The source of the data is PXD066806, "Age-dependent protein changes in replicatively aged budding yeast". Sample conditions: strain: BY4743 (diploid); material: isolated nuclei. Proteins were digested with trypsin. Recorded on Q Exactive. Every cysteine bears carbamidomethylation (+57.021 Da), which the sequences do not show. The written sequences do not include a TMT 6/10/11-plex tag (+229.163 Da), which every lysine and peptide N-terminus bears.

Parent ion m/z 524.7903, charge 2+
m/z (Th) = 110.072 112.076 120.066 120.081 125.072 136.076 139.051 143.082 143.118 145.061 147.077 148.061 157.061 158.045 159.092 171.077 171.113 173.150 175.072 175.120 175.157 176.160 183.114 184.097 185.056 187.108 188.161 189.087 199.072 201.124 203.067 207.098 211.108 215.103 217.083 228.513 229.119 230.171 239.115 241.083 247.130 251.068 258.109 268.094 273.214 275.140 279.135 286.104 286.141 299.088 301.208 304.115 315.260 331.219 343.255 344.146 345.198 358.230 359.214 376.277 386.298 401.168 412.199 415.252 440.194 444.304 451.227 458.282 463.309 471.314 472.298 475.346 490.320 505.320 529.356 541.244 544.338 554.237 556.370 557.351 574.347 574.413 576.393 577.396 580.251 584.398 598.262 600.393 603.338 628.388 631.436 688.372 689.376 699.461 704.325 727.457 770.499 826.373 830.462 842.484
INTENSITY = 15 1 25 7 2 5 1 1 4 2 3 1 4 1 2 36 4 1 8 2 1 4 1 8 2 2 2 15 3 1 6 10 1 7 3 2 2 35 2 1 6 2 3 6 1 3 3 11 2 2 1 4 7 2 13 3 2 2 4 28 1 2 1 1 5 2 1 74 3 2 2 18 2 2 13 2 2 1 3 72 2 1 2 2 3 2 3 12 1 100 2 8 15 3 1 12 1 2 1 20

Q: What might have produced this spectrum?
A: IDVAVDST, high

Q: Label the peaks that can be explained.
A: 628.388 b4, 458.282 b2, 557.351 b3, 230.171 intact tag, 120.066 y1, 842.484 b6, 189.087 y2-18, 343.255 b1, 529.356 a3, 727.457 b5, 600.393 a4, 207.098 y2, 175.072 int(DS-28), 315.260 a1, 215.103 int(DV), 203.067 int(DS), 304.115 y3-18, 143.118 int(VA-28), 171.113 int(VA), 699.461 a5, 187.108 int(DV-28), 286.141 int(DVA), 185.056 int(DS-18)

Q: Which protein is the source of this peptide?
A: Glyceraldehyde-3-phosphate dehydrogenase 1 (TDH1, P00360), residues 90 to 97.

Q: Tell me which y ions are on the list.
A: y1 and y2.

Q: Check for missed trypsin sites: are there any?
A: None.

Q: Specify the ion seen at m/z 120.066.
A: m/z: 120.066 | Ion: y1 | Description: the last residue (T), charge 1+